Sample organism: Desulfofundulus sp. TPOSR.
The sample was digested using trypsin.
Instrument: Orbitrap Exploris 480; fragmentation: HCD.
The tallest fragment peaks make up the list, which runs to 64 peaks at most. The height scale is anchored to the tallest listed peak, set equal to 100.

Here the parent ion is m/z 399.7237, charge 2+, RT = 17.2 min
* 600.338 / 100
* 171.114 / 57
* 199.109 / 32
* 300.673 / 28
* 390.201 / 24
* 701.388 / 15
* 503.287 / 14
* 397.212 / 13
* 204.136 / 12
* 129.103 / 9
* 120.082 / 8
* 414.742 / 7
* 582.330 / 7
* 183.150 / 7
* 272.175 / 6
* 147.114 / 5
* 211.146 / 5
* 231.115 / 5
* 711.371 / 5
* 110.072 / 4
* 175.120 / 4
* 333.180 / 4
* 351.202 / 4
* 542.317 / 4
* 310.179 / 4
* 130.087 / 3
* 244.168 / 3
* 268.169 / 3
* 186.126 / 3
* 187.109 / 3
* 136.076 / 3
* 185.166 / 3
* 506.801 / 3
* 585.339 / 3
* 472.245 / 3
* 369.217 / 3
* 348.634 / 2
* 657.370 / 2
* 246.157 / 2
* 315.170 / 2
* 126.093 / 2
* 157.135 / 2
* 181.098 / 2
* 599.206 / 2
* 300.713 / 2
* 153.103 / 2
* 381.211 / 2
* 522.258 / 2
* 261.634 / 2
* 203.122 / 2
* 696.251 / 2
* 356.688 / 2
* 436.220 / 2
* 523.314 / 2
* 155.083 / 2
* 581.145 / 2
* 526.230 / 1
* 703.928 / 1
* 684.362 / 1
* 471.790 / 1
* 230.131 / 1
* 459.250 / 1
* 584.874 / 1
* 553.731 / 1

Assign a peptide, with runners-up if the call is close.
PTPLGEGK - 99%

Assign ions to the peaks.
129.103 [y1-H2O], 130.087 [y1-NH3], 147.114 [y1], 171.114 [a2], 181.098 [b2-H2O], 183.150 [internal PL-CO], 186.126 [y2-H2O], 187.109 [y2-NH3], 199.109 [b2], 204.136 [y2], 211.146 [internal PL], 268.169 [a3], 300.673 [y6^2], 315.170 [y3-H2O], 333.180 [y3], 369.217 [internal TPLG], 390.201 [y4], 397.212 [internal PLGE], 503.287 [y5], 582.330 [y6-H2O], 600.338 [y6], 684.362 [y7-NH3], 701.388 [y7]